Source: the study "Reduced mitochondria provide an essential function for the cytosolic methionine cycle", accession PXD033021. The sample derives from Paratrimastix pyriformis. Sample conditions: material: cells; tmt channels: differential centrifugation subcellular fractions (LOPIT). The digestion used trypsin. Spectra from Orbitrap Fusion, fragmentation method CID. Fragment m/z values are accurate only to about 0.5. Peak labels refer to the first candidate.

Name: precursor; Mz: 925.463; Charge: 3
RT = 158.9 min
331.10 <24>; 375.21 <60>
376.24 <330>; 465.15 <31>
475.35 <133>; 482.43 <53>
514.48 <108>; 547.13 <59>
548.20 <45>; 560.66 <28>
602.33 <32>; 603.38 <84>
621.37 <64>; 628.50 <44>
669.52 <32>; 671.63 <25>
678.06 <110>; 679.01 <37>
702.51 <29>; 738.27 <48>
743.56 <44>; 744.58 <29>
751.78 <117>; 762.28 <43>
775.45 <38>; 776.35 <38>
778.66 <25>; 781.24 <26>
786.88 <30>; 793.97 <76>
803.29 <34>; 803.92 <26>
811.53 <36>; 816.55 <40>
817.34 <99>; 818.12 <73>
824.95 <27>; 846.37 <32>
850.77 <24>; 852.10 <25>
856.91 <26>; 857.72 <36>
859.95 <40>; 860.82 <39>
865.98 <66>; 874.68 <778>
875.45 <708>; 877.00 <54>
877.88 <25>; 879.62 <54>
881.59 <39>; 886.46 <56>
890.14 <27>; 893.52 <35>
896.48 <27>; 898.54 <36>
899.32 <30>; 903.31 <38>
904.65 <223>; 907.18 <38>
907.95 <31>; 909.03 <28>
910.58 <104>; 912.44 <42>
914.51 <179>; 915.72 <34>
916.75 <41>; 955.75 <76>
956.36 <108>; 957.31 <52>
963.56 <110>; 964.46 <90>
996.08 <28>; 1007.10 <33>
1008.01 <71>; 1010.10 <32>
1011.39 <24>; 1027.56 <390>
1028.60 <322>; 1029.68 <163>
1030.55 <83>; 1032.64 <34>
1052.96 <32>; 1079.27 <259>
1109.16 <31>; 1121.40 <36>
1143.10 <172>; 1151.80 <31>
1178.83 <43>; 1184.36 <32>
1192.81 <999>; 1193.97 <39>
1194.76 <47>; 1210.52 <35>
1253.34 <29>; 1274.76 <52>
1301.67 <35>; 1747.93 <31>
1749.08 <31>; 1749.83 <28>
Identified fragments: 762.28 is y6+, 1027.56 is y9+ +PPA, 514.48 is y9++, 910.58 is y15++, 743.56 is b5+, 955.75 is b7+ +LV, 751.78 is b11++, 817.34 is b12++ +M, 1747.93 is b13+ +D, 874.68 is b13++, 1007.10 is b16++ +PPA, 912.44 is y8-H2O+, 678.06 is b10++ or y17+++, 1028.60 is y9+ isotope, 1749.08 is b13+ isotope
Proposed sequence: (tmt)-IGIDDLVHFDFMDPPAPETLM(ox)R
Confidence in the match: 90%
Modified residues: a TMT 6/10/11-plex tag on the N-terminus and oxidation on M21
Monoisotopic mass: 2773.3658 Da
Share of listed intensity explained: 27%
Source protein: RNA helicase (PAPYR_278, A0ABQ8UVB4)
Protein positions: 1481-1502